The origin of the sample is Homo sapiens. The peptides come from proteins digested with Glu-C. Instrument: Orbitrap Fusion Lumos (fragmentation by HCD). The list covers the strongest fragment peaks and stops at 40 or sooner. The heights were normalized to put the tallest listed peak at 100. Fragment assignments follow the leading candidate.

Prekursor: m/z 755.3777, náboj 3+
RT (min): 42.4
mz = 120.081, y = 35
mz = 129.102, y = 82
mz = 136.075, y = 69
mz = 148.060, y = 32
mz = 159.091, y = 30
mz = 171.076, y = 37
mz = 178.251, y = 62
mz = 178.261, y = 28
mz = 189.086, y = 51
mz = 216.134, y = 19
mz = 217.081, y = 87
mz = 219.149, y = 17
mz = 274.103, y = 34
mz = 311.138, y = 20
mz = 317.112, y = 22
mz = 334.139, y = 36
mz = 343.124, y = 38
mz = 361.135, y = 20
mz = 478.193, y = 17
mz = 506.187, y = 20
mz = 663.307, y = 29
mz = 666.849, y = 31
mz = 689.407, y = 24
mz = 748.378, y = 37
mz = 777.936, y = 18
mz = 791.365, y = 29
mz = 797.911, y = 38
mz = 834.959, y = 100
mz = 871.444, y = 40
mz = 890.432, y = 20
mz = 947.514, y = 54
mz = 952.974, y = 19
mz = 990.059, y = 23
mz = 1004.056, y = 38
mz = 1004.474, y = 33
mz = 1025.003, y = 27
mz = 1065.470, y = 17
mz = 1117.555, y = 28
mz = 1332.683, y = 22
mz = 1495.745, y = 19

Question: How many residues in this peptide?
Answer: A total of 19 residues.

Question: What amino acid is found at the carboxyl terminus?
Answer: That is glutamate (E).

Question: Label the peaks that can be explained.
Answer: 148.060 y1, 334.139 y2, 663.307 y5, 791.365 y6, 890.432 y7, 1004.474 y8, 1117.555 y9, 1332.683 y11, 666.849 y11++, 1495.745 y12, 748.378 y12++, 797.911 y13++, 871.444 y14++, 952.974 y15++, 1025.003 y17++, 343.124 b4-NH3, 506.187 b5-NH3, 216.134 int SK, 311.138 int YF, 120.081 imm. F, 136.075 imm. Y, 159.091 imm. W

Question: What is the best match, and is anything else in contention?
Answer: TNGSYFVYSKLNVQKSNWE, probability 90%

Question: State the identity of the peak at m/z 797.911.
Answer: m/z 797.911, ion y13++, the last 13 residues (VYSKLNVQKSNWE), charge 2+.